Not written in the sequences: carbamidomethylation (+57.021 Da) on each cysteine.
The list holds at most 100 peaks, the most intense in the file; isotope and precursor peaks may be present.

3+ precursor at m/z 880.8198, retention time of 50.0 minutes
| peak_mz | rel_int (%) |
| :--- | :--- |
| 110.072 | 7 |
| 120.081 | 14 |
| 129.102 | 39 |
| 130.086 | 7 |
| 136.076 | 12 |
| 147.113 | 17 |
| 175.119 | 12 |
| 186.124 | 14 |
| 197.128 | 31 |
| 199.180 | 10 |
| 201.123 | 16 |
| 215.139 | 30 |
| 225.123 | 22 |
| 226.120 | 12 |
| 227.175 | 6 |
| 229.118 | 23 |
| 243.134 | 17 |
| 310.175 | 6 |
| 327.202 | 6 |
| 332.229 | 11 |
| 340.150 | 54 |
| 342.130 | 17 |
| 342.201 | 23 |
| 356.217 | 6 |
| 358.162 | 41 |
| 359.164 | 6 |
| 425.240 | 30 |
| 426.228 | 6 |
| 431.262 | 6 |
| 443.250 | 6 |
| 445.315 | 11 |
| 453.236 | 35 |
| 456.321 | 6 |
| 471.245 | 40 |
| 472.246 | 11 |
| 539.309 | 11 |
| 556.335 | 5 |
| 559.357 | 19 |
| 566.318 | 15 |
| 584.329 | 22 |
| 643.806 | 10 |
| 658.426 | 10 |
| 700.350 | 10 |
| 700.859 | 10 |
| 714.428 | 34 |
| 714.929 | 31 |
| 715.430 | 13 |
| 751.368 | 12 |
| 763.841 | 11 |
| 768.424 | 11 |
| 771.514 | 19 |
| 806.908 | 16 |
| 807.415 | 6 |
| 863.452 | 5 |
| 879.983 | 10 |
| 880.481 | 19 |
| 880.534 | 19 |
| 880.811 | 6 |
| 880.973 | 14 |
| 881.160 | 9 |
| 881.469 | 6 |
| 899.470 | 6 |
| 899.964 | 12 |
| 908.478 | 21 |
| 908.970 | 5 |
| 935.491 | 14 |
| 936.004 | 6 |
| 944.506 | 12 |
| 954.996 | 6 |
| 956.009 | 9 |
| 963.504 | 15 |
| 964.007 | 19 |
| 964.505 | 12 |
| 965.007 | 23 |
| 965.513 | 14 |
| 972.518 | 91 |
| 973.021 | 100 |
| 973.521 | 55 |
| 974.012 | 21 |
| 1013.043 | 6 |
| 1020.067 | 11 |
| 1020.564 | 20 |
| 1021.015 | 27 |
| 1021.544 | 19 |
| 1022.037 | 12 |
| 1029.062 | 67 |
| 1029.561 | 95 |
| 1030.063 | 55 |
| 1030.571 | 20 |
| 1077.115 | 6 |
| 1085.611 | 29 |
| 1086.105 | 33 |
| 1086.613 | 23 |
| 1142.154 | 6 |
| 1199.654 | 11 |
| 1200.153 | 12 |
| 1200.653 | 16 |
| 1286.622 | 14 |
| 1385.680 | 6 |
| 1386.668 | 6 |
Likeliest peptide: EIDLLLGQTDDTRYHVLVNLGKK
ID confidence: confident, 99%
Not ruled out: none in contention
Formula: C117H194N32O37; Source protein: U5 small nuclear ribonucleoprotein 200 kDa helicase (SNRNP200, O75643); Residues the ladder does not order: E1-I2, G7-D11, T12-V16, G21-K22
Ions assigned: y1 at 147.113, y3 at 332.229, y4 at 445.315, y5 at 559.357, y6 at 658.426, y7 at 771.514, y12(2+) at 714.428, y17(2+) at 972.518, y18(2+) at 1029.062, y19(2+) at 1085.611, y20(2+) at 1142.154, y21(2+) at 1199.654, b2 at 243.134, b3 at 358.162, b4 at 471.245, b5 at 584.329, y1-H2O at 129.102, y1-NH3 at 130.086, y16-NH3(2+) at 935.491, y17-H2O(2+) at 963.504, y18-H2O(2+) at 1020.067, b2-H2O at 225.123, b3-H2O at 340.150, b4-H2O at 453.236, b5-H2O at 566.318, a2 at 215.139, a4 at 443.250, a5 at 556.335, precursor(3+) at 880.811, internal GK at 186.124, internal LL-CO at 199.180, internal ID-CO at 201.123, internal LL at 227.175, internal ID at 229.118, internal LVN at 327.202, internal IDL at 342.201, immonium H at 110.072, immonium Y at 136.076, b3 iso1 at 359.164, b4 iso1 at 472.246, y12(2+) iso1 at 714.929, y12(2+) iso2 at 715.430, y17-H2O(2+) iso1 at 964.007, y17-H2O(2+) iso2 at 964.505, y17-H2O(2+) iso3 at 965.007, y17(2+) iso1 at 973.021, y17(2+) iso2 at 973.521, y18-H2O(2+) iso1 at 1020.564, y18(2+) iso1 at 1029.561, y18(2+) iso2 at 1030.063, y18(2+) iso3 at 1030.571, y19(2+) iso1 at 1086.105, y19(2+) iso2 at 1086.613, y21(2+) iso1 at 1200.153, y21(2+) iso2 at 1200.653

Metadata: The sample was taken from Homo sapiens. Digestion of the proteins employed trypsin. The peptide ions were fragmented by HCD.